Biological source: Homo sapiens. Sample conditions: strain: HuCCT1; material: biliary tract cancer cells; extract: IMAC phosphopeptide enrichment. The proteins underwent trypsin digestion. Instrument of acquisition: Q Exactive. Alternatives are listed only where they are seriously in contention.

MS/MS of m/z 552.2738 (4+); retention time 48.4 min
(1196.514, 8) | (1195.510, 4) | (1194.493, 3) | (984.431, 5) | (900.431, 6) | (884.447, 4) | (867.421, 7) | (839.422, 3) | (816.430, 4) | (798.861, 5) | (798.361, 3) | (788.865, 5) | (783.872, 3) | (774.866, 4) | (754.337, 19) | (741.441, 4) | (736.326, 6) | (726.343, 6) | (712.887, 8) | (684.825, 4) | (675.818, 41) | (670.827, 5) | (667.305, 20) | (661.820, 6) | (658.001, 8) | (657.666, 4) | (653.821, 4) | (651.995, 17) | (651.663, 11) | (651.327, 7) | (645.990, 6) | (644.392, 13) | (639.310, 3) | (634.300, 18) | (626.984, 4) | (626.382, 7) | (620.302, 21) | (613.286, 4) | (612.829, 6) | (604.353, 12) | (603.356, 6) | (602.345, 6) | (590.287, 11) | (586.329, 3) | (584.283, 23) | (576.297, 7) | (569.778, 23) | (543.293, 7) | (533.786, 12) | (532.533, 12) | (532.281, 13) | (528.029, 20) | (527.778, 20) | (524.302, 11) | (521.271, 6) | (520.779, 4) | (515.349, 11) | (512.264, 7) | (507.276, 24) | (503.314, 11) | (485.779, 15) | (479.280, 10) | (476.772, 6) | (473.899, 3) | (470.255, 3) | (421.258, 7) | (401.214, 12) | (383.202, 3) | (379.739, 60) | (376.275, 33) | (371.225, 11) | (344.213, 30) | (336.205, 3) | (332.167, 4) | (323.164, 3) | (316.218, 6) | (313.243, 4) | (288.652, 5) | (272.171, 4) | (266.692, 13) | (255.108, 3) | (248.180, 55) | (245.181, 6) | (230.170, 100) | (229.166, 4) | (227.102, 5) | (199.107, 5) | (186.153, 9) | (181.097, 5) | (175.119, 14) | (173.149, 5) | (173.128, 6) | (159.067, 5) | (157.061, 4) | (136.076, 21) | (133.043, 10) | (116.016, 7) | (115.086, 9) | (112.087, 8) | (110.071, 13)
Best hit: [+229.1629]-NYC[+57.0215]SLRDET[+79.9663]PERK[+229.1629] - 99%
Chemical formula: C84[13C]8H151N24[15N]2O32PS | Monoisotopic mass: 2205.0655 Da | Bond coverage: 11 of 12 | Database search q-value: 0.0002 | Source protein: Msx2-interacting protein (SPEN, Q96T58) | Location: 1132-1144 | Species: Homo sapiens | Observed mass: 2205.066 Da | Order not fixed by the main ion series: P10-E11
Ions assigned:
376.275,y1
266.692,y2 2+
379.739,y4 2+
344.213,b1
507.276,b2
667.305,b3
754.337,b4
867.421,b5
512.264,b6 2+
569.778,b7 2+
634.300,b8 2+
515.349,y2-NH3
644.392,y3-NH3
741.441,y4-NH3
371.225,y4-NH3 2+
421.258,y5-H3PO4 2+
485.779,y6-H3PO4 2+
543.293,y7-H3PO4 2+
661.820,y8-NH3 2+
736.326,b4-H2O
675.818,b9-H3PO4 2+
788.865,b11-H3PO4 2+
316.218,a1
479.280,a2
639.310,a3
726.343,a4
839.422,a5
527.778,prec-H3PO4 4+
199.107,internal-PE-CO
227.102,internal-PE
383.202,internal-PER
112.087,imm R-NH3
133.043,imm C(cam)
136.076,imm Y
230.170,whole tag
528.029,prec-H3PO4 4+ M+1